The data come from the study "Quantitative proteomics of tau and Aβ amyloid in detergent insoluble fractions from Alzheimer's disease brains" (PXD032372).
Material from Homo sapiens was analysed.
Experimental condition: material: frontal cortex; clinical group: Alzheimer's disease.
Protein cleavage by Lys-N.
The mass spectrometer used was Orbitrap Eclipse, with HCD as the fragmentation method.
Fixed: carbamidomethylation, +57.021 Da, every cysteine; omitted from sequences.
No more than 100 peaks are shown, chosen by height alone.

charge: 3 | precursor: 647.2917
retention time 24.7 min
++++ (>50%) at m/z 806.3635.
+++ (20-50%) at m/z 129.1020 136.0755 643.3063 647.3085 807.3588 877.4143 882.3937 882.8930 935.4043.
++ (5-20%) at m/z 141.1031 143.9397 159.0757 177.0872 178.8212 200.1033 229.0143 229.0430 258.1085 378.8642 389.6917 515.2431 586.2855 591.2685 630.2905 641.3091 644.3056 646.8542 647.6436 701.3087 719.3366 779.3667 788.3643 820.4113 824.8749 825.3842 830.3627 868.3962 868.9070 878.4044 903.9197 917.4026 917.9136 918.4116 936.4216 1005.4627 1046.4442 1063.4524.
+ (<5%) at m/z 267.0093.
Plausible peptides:
* KGEEAAGYAQESQREEAS: 99%
Modified residues: none; Precursor error: -1.2 ppm; Matched intensity: 60%; Bond coverage: 9 of 17; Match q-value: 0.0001; Species: Homo sapiens; Neutral mass: 1938.853 Da
Fragment assignments: 136.0755 (Imm-Y), 159.0757 (y2-H2O), 177.0872 (y2), 200.1033 (internal AQ), 258.1085 (internal QE), 515.2431 (b5), 586.2855 (b6), 591.2685 (y5), 643.3063 (b7), 644.3056 (b7 isotope), 701.3087 (y6-H2O), 719.3366 (y6), 788.3643 (b8-H2O), 806.3635 (b8), 877.4143 (b9), 882.3937 (b16^2+), 882.8930 (b16^2+ isotope), 917.4026 (y8-H2O), 935.4043 (y8), 1005.4627 (b10), 1046.4442 (y9-NH3), 1063.4524 (y9)